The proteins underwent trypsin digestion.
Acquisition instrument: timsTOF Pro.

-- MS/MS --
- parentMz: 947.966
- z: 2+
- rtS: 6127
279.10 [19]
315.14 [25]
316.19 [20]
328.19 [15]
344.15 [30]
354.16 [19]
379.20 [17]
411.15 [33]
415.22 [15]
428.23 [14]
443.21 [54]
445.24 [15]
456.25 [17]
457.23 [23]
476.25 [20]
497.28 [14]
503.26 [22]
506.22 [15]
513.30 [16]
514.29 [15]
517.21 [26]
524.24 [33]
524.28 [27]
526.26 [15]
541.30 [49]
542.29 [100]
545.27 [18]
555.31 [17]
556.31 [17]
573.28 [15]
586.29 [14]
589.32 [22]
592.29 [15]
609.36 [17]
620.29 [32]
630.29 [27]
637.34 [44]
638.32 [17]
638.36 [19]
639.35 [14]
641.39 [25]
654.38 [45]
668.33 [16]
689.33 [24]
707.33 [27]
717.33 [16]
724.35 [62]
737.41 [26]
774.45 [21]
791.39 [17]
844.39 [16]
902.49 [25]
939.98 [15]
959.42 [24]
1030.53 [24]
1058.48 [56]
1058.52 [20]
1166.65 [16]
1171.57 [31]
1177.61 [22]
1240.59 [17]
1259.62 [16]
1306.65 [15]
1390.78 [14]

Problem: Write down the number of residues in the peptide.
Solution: Residues: 16.

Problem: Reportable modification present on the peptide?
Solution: Yes; propionamide on C6.

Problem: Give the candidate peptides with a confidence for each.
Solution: ELEAVC[+71.0371]QDVLSLLDNY (confident, 99%)

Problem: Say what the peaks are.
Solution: y3 = 411.15; y4 = 524.24; y6 = 724.35; b4 = 443.21; b5 = 542.29; b7 = 844.39; b8 = 959.42; b9 = 1058.48; b10 = 1171.57; y2-NH3 = 279.10; y4-H2O = 506.22; y5-NH3 = 620.29; y6-NH3 = 707.33; b3-H2O = 354.16; b5-H2O = 524.28; b11-H2O = 1240.59; a4 = 415.22; internal DVL = 328.19; internal QDVL = 456.25

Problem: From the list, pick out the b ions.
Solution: b4, b5, b7, b8, b9 and b10.

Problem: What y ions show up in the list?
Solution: y3, y4 and y6.